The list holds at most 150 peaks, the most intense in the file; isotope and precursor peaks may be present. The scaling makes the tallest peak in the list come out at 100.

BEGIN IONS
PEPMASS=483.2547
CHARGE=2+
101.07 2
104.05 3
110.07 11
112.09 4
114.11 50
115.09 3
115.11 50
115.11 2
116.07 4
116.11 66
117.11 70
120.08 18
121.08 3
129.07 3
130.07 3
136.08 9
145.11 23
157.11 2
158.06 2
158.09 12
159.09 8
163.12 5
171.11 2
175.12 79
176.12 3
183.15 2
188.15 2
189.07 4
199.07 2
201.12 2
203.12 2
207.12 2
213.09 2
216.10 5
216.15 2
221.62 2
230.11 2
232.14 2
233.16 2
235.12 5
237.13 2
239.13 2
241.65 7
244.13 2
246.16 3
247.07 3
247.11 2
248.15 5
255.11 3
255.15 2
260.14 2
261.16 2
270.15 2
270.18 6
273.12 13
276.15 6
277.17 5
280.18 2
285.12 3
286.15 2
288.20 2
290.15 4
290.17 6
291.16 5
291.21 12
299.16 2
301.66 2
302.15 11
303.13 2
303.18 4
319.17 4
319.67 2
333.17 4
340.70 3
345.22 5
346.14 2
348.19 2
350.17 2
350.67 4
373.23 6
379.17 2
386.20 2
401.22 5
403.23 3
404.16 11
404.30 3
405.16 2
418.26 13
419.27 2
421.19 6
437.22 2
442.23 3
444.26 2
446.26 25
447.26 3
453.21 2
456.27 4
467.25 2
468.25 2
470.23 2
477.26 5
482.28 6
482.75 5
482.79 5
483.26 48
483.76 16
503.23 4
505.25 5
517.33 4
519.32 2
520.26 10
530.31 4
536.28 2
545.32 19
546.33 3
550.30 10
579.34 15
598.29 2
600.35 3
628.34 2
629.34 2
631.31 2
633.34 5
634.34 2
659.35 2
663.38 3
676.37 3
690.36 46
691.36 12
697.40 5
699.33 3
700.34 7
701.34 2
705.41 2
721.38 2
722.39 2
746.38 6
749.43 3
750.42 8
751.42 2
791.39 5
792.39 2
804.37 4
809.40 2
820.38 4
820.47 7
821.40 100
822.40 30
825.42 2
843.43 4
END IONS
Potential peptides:
  (+144.10)-MGLVMDR (0.99)
Matched intensity: 56%
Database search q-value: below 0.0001
Source protein: Heterogeneous nuclear ribonucleoprotein M (Hnrnpm, Q9D0E1)
Location: 436-442
Protein's organism: Mus musculus
Measured neutral mass: 964.495 Da
Assignments: 104.05 immonium M, 112.09 immonium R-17, 114.11 tag reporter, 115.11 tag reporter, 115.11 tag reporter, 116.11 tag reporter, 117.11 tag reporter, 145.11 cleaved tag, 157.11 y1-18, 158.09 y1-17, 175.12 y1, 176.12 y1+i, 248.15 a1, 270.18 internal GLV, 273.12 y2-17, 276.15 b1, 290.15 y2, 333.17 b2, 346.14 internal VMD, 401.22 internal GLVM, 404.16 y3-17, 405.16 y3-17+i, 418.26 a3, 419.27 a3+i, 421.19 y3, 446.26 b3, 447.26 b3+i, 483.26 parent(2+), 483.76 parent(2+)+i, 503.23 y4-17, 517.33 a4, 520.26 y4, 545.32 b4, 546.33 b4+i, 633.34 y5, 676.37 b5, 690.36 y6, 691.36 y6+i, 791.39 b6, 792.39 b6+i

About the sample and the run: Sample source (organism): Mus musculus. Sample conditions: material: sperm; itraq mix: Cmtm4 knockout and wild type. The sample was digested using trypsin. Source instrument: Q Exactive.